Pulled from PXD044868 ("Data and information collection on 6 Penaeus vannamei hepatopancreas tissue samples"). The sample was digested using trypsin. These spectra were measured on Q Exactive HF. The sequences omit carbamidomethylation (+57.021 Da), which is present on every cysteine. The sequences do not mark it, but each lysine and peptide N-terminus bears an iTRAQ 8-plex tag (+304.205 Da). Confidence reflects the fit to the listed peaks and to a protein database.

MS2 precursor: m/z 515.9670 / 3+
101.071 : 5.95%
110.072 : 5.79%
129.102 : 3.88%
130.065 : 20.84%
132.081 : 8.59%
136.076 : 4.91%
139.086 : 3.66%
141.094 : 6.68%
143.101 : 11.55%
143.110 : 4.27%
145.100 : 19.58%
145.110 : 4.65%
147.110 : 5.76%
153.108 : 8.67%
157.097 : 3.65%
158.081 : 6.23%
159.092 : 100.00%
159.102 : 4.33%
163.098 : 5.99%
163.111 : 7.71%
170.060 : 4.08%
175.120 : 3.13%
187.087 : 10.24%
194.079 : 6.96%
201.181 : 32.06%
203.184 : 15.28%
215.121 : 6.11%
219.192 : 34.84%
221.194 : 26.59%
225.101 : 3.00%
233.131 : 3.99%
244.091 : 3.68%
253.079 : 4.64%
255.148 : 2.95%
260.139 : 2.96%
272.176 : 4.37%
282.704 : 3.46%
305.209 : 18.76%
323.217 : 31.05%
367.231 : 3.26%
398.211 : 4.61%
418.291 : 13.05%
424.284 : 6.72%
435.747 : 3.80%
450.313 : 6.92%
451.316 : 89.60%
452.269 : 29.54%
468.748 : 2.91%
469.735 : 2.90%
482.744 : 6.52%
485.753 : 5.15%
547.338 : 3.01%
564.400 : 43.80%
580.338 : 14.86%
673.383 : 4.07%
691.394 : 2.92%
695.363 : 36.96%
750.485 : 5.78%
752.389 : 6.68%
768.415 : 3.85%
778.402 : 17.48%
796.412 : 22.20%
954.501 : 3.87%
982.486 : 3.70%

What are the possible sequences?
FQDTWLK
Conf.: 95%
Not ruled out: none in contention

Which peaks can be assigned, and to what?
[(451.32, "y1 +K"), (564.40, "y2 +L"), (282.70, "y2 2+"), (750.49, "y3 +W"), (580.34, "b2 +FQ"), (695.36, "b3 +D"), (796.41, "b4 +T"), (982.49, "b5 +W"), (367.23, "y3-NH3 2+"), (778.40, "b4-H2O"), (424.28, "a1"), (768.42, "a4"), (954.50, "a5"), (244.09, "int QD"), (101.07, "imm(Q)"), (159.09, "imm(W)"), (305.21, "intact tag")]